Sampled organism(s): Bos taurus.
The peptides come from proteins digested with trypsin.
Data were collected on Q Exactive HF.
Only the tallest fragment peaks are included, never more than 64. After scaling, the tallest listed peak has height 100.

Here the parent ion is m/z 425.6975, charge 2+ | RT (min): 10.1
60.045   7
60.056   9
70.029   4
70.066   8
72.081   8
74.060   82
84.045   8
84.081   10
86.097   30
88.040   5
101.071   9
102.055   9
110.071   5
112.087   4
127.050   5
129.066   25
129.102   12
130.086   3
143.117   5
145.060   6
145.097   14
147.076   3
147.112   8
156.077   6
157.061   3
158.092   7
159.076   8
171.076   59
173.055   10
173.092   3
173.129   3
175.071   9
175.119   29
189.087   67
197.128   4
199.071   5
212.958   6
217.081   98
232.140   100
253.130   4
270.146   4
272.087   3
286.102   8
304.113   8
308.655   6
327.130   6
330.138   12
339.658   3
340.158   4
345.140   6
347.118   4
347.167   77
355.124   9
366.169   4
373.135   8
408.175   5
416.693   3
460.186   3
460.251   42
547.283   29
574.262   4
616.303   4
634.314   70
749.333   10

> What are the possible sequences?
- TDSSIN(deam)GR (high)

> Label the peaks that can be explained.
y2 at 232.140, b2 at 217.081, a1 at 74.060, y3 at 347.167, y6 at 634.314, a2 at 189.087, y4 at 460.251, imm(L/I) at 86.097, y1 at 175.119, y5 at 547.283, y3-NH3 at 330.138, N(deam)G internal at 173.055, SS internal at 175.071, b4-H2O at 373.135, b3 at 304.113, b3-H2O at 286.102, y1-NH3 at 158.092, imm(S) at 60.045, y6-H2O²⁺ at 308.655, N(deam)G-CO internal at 145.060, b2-H2O at 199.071, imm(D) at 88.040, y6-H2O at 616.303, imm(R-NH3) at 112.087, y7-H2O²⁺ at 366.169, SS-CO internal at 147.076, SS-H2O internal at 157.061, precursor-H2O²⁺ at 416.693

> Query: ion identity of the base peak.
Ion y2 is the peak at m/z 232.140: the last 2 residues (GR), charge 1+.